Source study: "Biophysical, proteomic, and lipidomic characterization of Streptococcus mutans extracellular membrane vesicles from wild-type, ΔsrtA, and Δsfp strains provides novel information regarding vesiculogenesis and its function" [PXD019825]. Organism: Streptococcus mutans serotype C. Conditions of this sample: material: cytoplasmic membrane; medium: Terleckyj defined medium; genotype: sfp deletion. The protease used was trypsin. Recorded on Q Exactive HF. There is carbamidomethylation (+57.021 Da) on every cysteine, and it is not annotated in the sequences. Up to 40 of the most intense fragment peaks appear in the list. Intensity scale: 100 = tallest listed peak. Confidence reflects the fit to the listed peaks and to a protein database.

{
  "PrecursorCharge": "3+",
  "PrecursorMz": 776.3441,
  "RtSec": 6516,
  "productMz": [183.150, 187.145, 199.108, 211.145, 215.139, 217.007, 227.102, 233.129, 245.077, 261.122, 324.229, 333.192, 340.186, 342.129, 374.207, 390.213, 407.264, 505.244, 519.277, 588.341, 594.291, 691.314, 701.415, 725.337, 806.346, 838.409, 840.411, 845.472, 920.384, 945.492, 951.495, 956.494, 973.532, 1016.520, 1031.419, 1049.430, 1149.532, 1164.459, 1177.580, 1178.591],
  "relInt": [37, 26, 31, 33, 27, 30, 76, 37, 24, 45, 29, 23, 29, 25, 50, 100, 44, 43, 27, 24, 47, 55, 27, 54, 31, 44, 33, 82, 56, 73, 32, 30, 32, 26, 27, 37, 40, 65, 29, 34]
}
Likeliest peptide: YPIITIEDAM(+15.99)DENDWDGWK, almost certain
PTMs: oxidation on M10; Formula: C104H147N23O36S; Calculated monoisotopic mass: 2326.0100 Da; Precursor error: +0.2 ppm; Explained intensity: 55%; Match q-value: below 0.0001; Protein match: Enolase (eno, Q8DTS9); Location: 283-301; Organism: Streptococcus mutans
What each peak is:
m/z 183.15: internal PI-28
m/z 187.15: internal IT-28
m/z 211.15: internal PI
m/z 215.14: internal IT
m/z 233.13: a2
m/z 245.08: internal ED
m/z 261.12: b2
m/z 324.23: internal PII
m/z 333.19: y2
m/z 374.21: b3
m/z 390.21: y3
m/z 505.24: y4
m/z 588.34: b5
m/z 691.31: y5
m/z 701.42: b6
m/z 806.35: y6
m/z 920.38: y7
m/z 945.49: b8
m/z 1016.52: b9
m/z 1031.42: y8-18
m/z 1049.43: y8
m/z 1164.46: y9